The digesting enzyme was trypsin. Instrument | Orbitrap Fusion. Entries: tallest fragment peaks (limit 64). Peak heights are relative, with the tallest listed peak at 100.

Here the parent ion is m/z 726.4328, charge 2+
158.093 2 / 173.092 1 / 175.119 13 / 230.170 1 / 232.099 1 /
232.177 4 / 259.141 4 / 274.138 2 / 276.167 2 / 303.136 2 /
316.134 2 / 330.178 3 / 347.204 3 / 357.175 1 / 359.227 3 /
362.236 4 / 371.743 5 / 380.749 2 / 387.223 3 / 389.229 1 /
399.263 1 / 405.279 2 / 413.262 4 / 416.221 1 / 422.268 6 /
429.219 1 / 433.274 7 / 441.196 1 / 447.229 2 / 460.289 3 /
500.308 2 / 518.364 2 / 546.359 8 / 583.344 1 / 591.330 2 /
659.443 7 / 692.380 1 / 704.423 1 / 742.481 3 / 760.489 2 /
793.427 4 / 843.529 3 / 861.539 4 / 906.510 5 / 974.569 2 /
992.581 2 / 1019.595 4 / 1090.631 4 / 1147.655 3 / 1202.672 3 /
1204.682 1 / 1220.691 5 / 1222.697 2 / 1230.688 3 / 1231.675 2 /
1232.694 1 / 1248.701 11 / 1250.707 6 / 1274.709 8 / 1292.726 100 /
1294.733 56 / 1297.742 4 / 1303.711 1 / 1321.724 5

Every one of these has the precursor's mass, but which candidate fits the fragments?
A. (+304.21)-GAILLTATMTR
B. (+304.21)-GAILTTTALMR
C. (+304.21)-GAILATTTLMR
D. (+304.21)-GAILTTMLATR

D, which is (+304.21)-GAILTTMLATR. Matched b and y ions: 10 for A, 13 for B, 9 for C and 17 for D.

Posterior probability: 99%
Explained peaks:
175.12 → y1
276.17 → y2
347.20 → y3
460.29 → y4
591.33 → y5
692.38 → y6
793.43 → y7
906.51 → y8
1019.60 → y9
1090.63 → y10
362.24 → b1
433.27 → b2
546.36 → b3
659.44 → b4
760.49 → b5
861.54 → b6
992.58 → b7
158.09 → y1-NH3
259.14 → y2-NH3
330.18 → y3-NH3
742.48 → b5-H2O
843.53 → b6-H2O
974.57 → b7-H2O
405.28 → a2
518.36 → a3
399.26 → internal AILT
447.23 → internal LTTM